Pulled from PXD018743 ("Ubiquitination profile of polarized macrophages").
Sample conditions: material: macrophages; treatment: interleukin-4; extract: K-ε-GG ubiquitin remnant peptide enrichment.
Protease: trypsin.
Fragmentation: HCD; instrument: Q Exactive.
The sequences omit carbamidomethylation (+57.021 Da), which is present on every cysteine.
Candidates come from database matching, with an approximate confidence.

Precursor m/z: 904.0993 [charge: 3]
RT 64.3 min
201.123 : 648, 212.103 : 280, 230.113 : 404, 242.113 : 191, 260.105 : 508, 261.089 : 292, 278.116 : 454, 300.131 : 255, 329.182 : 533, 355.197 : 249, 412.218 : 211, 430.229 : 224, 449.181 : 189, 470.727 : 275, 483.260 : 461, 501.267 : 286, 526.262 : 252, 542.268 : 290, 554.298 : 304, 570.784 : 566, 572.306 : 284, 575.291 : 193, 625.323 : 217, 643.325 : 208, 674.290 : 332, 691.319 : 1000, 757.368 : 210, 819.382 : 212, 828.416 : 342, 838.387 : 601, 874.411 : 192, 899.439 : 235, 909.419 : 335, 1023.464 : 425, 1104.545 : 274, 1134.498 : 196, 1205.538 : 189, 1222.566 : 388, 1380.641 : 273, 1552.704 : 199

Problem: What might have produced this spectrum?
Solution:
  TVQTAAANAASTAATSAAQNAFK(gg)GNQM (prob. 99%)

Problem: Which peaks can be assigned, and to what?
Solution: y2 (278.116); y4 (449.181); y5 (691.319); y6 (838.387); y7 (909.419); y8 (1023.464); y10 (1222.566); y12 (1380.641); y14 (1552.704); b2 (201.123); b3 (329.182); b4 (430.229); b5 (501.267); b6 (572.306); b9 (828.416); y2-18 (260.105); y2-17 (261.089); y5-17 (674.290); y9-17 (1134.498); y10-17 (1205.538); b4-18 (412.218); b5-18 (483.260); b6-18 (554.298); b7-18 (625.323); int. QT-18 (212.103); int. QT (230.113); int. GNQ (300.131); int. K(gg)GNQ (542.268); int. NAFK(gg) (575.291)

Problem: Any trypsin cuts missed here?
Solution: Count: 0.